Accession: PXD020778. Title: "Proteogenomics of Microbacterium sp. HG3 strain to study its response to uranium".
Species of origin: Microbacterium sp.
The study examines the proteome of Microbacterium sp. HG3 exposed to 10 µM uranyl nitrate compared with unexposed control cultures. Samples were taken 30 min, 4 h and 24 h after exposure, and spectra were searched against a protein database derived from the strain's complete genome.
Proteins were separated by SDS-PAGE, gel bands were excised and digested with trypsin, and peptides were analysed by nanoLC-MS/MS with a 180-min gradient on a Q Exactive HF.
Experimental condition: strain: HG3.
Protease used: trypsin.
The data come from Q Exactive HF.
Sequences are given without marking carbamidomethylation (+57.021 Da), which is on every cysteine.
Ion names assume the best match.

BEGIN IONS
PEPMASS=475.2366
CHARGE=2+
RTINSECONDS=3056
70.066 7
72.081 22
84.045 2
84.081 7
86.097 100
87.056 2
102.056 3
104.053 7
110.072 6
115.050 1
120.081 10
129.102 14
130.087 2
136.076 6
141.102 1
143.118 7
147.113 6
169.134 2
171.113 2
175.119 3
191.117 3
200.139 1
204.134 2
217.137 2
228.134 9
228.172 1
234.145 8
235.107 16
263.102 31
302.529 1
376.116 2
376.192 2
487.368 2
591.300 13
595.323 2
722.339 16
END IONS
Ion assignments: {"y1": 147.113, "y2": 234.145, "y5": 591.300, "y6": 722.339, "b2": 115.050, "b3": 228.134, "y1-H2O": 129.102, "y1-NH3": 130.087, "a2": 87.056, "a3": 200.139, "internal GL-CO": 143.118, "internal GL": 171.113, "internal MDE": 376.116, "imm(E-H2O)": 84.045, "imm(K-NH3)": 84.081, "imm(L/I)": 86.097, "imm(E)": 102.056, "imm(M)": 104.053}
Sequence: GGLMDELSK
Confidence in the match: confident
Modifications: none; Calculated mass: 948.4586 Da; Precursor error: +0.0 ppm; Matched intensity: 63%; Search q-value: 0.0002; Observed mass: 948.459 Da